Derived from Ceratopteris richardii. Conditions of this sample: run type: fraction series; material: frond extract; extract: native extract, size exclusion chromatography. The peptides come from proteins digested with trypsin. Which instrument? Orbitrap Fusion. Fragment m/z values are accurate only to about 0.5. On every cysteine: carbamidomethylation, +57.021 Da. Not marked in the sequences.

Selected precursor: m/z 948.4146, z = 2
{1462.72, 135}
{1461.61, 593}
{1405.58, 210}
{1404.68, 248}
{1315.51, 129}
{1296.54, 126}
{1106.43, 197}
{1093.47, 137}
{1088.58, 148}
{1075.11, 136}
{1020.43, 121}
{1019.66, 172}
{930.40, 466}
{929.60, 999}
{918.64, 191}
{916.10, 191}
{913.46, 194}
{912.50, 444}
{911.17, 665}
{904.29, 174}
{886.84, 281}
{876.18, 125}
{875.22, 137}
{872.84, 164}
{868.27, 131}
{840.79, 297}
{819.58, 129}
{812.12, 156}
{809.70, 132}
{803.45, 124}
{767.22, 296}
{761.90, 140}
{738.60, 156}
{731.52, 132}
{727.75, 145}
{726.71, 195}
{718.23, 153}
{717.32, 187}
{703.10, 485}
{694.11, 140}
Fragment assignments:
ion	m/z
y6	803.45
y8 +SE	1019.66
y9 +S	1106.43
y12 +PSN	1404.68
y12++	703.10
y13 +G	1461.61
y13++	731.52
b11	1093.47
y9-H2O	1088.58
y12 13C	1405.58
y13 13C	1462.72
Best match: DTFAGPSNSSEEEELQR
Confidence in the match: probable, 90%
Monoisotopic mass: 1894.8181 Da; Cleavages seen: 5 of 16; Neutral mass: 1894.815 Da; Residues whose order the peaks leave open: D1-A4, P6-N8, S10-E11, E12-R17